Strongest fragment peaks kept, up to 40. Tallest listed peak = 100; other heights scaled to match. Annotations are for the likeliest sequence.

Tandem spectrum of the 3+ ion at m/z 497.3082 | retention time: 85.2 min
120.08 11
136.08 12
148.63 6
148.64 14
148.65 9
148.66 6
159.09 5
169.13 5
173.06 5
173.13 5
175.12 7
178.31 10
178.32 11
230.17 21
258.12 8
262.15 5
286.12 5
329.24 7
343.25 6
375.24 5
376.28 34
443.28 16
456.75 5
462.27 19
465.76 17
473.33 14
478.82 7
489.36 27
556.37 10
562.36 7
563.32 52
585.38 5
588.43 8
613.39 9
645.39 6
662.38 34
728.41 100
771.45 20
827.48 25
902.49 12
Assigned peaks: 230.17: cleaved tag; 343.25: b1; 376.28: y1; 489.36: y2; 585.38: b3; 588.43: y3; 771.45: b5; 902.49: b6
Plausible peptides:
1. [+229.1629]-LIEEGMVLK[+229.1629] [almost certain]
Modified residues: a TMT 6/10/11-plex tag on the N-terminus and a TMT 6/10/11-plex tag on K9
Intensity explained: 23%
Bond coverage: 6 of 8
Residues the ladder does not order: I2-E3, E4-G5
Further peaks fit a co-eluting peptide: [+229.1629]-VGGLGDVVTSLSR [z=3] - 175.12: y1; 262.15: y2; 375.24: y3; 443.28: b3; 462.27: y4; 556.37: b4; 563.32: y5; 613.39: b5; 662.38: y6; 728.41: b6; 827.48: b7

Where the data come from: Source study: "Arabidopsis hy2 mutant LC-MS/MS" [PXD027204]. The sample was obtained from Arabidopsis thaliana. The sample: strain: Col-4; material: seedlings; genotype: wild type; medium: half-strength Murashige and Skoog, 1% sucrose, agar; fraction: 5. Protease for the digest: trypsin. Setup: Orbitrap Fusion Lumos, HCD.